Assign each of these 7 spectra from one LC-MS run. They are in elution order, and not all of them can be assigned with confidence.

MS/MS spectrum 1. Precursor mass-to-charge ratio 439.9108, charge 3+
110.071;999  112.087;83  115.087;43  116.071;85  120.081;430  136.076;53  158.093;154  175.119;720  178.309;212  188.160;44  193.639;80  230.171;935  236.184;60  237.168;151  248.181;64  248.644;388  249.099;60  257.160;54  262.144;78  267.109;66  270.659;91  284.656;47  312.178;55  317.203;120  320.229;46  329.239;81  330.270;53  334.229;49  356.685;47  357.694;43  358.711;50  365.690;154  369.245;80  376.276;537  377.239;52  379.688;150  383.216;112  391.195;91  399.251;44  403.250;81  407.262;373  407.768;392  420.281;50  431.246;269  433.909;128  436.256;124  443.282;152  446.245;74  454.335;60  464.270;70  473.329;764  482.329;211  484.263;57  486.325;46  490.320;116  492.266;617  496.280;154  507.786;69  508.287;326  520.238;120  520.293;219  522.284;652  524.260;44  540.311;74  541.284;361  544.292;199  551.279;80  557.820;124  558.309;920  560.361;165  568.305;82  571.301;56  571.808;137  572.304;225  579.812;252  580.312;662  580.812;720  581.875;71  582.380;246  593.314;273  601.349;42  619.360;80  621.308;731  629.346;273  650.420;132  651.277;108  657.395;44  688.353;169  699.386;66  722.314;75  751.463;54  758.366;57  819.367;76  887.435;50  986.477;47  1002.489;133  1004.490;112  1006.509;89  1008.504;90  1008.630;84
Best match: (tmt)-RLPAMESER (fairly high)
Marked peaks:
immonium R-17 112.087
y(1)-17 158.093
y(1) 175.119
b(1)^2+ 193.639
cleaved tag 230.171
b(4)^2+ 334.229
y(3) 391.195
precursor-18^3+ 433.909
b(6)^2+ 464.270
b(2)-17 482.329
b(7)^2+ 507.786
y(4) 520.238
b(8)^2+ 572.304
b(4)-17 650.420
y(5) 651.277
y(6) 722.314
y(7) 819.367

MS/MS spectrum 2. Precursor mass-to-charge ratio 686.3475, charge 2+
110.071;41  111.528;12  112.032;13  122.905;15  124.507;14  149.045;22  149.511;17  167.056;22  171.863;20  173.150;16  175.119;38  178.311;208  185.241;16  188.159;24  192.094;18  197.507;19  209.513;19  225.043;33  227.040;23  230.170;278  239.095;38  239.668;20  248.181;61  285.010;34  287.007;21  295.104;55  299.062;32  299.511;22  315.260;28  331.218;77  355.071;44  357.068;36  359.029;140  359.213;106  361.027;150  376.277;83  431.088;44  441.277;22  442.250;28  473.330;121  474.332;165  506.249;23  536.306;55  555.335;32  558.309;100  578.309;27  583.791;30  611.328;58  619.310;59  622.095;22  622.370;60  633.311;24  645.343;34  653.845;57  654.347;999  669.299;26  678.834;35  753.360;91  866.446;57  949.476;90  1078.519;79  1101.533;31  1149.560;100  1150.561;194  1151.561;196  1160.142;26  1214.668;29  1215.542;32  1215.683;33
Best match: (tmt)-EM(ox)LGC(cam)C(cam)K(tmt) (medium)
Marked peaks:
cleaved tag 230.170
a(1) 331.218
b(1) 359.213
y(1) 376.277
b(2)-64 442.250
b(2) 506.249
y(2) 536.306
b(3)-64 555.335
precursor-64^2+ 654.347
y(4) 753.360
y(5) 866.446
y(6)-64 949.476

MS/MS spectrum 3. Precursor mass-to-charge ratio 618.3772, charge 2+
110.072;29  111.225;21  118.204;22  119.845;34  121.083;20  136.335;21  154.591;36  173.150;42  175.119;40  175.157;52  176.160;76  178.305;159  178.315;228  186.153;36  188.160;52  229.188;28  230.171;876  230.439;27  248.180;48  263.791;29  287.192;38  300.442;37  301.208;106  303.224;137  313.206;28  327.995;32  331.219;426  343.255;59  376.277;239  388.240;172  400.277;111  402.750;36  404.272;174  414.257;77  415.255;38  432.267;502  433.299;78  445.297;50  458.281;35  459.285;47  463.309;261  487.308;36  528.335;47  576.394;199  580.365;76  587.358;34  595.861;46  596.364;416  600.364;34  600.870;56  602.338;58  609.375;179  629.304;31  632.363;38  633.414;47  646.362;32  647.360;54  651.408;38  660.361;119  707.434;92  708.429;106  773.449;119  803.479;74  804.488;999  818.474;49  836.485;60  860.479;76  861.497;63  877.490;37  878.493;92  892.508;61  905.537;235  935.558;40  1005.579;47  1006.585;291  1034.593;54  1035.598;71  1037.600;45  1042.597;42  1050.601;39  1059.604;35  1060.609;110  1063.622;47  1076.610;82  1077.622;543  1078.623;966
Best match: (tmt)-TTPMLSK(tmt) (fairly high)
Marked peaks:
cleaved tag 230.171
a(1) 303.224
b(1) 331.219
y(1) 376.277
y(5)^2+ 402.750
a(2) 404.272
b(2)-18 414.257
b(2) 432.267
y(2)-18 445.297
y(2) 463.309
y(3) 576.394
precursor-18^2+ 609.375
a(4) 632.363
b(4) 660.361
y(4) 707.434
b(5) 773.449
y(5) 804.488
b(6) 860.479
y(6) 905.537
Further peaks fit a co-eluting peptide: (tmt)-AVQGAFGK(tmt) [z=2] - b(2) 400.277, y(2) 433.299, b(3) 528.335, y(3) 580.365, y(4) 651.408, y(5) 708.429, y(6) 836.485, y(7) 935.558

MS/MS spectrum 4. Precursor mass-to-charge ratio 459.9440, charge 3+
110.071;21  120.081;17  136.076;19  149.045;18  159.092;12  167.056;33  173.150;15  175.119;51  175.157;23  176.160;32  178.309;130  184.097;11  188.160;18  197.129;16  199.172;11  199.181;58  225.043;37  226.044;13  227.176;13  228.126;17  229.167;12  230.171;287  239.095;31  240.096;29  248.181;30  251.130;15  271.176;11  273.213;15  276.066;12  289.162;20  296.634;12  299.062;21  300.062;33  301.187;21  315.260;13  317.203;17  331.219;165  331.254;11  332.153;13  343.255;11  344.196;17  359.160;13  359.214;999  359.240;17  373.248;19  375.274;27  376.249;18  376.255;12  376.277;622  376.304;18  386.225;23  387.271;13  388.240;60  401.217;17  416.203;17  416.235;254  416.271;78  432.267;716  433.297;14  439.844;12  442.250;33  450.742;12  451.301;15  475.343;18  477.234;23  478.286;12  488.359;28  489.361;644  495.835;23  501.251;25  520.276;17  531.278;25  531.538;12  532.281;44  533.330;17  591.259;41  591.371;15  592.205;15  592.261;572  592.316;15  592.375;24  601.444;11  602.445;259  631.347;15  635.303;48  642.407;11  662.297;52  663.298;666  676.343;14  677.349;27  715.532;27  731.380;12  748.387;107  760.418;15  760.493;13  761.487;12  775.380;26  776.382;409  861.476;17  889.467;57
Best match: (tmt)-EGC(cam)SLLLK(tmt) (fairly high)
Marked peaks:
internal LL-28 199.181
internal LL 227.176
cleaved tag 230.171
a(1) 331.219
b(1) 359.214
y(1) 376.277
a(2) 388.240
b(2) 416.235
y(2) 489.361
y(3) 602.445
a(4) 635.303
b(4) 663.298
y(4) 715.532
a(5) 748.387
b(5) 776.382
a(6) 861.476
b(6) 889.467

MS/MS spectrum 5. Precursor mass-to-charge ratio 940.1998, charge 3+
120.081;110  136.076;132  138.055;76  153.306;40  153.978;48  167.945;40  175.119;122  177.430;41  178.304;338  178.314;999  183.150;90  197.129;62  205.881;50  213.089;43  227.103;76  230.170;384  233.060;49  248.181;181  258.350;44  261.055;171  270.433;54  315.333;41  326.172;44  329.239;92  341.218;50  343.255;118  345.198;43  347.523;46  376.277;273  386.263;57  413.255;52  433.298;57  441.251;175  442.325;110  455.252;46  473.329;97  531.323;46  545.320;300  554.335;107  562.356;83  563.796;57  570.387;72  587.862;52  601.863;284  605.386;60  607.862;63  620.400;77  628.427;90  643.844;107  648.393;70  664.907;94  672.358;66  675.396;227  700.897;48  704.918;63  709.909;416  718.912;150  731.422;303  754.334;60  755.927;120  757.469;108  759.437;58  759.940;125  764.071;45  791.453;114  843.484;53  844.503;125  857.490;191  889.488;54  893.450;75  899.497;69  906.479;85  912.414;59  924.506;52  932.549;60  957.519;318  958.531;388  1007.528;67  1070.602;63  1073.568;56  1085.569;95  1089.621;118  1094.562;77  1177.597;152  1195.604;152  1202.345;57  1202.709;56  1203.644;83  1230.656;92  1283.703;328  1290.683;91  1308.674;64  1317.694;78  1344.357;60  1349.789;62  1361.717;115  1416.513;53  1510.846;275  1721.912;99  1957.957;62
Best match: (tmt)-K(tmt)QASSELFSVPIDTPPELVFR (fairly high)
Marked peaks:
immonium F 120.081
y(1) 175.119
cleaved tag 230.170
internal PID 326.172
b(6)^2+ 545.320
b(7)^2+ 601.863
b(8)^2+ 675.396
b(9)-18^2+ 709.909
b(9)^2+ 718.912
b(10)-18^2+ 759.437
b(10)-17^2+ 759.940
y(7) 857.490
y(8) 958.531
y(9) 1073.568
b(7) 1202.709
y(11) 1283.703
b(8) 1349.789

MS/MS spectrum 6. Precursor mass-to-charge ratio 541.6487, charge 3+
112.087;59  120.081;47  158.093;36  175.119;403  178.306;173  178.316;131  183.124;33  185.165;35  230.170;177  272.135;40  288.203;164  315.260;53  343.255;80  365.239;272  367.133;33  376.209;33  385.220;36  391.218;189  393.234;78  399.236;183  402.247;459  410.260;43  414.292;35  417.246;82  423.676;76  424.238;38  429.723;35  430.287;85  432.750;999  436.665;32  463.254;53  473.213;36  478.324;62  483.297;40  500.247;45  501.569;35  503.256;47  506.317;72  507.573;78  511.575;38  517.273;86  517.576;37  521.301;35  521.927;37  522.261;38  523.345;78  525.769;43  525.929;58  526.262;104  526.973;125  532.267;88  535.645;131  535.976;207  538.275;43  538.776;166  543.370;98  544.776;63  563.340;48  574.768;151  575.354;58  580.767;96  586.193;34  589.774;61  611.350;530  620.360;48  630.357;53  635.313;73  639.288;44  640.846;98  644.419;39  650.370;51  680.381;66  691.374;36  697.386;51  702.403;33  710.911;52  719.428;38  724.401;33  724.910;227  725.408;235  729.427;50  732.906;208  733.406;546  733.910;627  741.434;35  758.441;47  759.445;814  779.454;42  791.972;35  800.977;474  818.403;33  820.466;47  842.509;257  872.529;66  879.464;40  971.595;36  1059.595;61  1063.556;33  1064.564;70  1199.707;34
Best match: unassigned

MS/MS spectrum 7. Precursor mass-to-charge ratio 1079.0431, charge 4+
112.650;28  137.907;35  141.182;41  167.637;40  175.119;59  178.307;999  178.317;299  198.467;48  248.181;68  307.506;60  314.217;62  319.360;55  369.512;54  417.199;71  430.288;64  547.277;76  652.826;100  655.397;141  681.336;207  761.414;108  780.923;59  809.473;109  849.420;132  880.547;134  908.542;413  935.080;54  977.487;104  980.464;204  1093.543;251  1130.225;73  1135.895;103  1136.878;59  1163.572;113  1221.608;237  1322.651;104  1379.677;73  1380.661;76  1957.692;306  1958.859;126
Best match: no reliable match

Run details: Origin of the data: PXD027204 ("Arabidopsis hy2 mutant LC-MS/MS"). The sample originates from Arabidopsis thaliana. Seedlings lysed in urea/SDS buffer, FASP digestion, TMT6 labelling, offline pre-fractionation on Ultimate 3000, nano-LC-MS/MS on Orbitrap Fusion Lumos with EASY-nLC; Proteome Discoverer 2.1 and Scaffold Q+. Protease for the digest: trypsin. Setup: Orbitrap Fusion Lumos, HCD.